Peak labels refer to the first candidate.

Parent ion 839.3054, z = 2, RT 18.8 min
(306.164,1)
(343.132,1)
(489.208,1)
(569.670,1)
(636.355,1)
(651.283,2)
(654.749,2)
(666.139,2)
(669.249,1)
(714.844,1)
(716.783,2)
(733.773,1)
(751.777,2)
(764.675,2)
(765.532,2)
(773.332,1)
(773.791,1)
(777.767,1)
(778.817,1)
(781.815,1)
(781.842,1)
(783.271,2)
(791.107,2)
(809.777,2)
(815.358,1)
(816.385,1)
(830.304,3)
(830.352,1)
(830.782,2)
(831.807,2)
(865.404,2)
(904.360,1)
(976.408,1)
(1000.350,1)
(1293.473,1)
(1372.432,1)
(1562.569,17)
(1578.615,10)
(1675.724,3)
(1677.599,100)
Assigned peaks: [(306.16, "y2 +MR"), (976.41, "y6"), (1562.57, "y10"), (1372.43, "b9"), (830.30, "parent-H2O^2+"), (830.78, "parent-NH3^2+"), (1677.60, "parent")]
Hits:
1) DPMY[+79.9663]DRY[+79.9663]RDMR: fairly confident, 90%
Modified residues: phosphorylation on Y4 and phosphorylation on Y7
Monoisotopic mass: 1676.5878 Da
Mass error: +5.0 ppm
Backbone bonds with an ion: 3 of 10
Neutral mass: 1676.596 Da
Residues whose order the peaks leave open: P2-D5, R6-D9, M10-R11

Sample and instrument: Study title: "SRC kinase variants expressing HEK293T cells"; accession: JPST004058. The sample analysed here came from Homo sapiens. Conditions of this sample: strain: HEK293T; material: cell lysate; extract: TiO2 phosphopeptide enrichment. Digested with trypsin.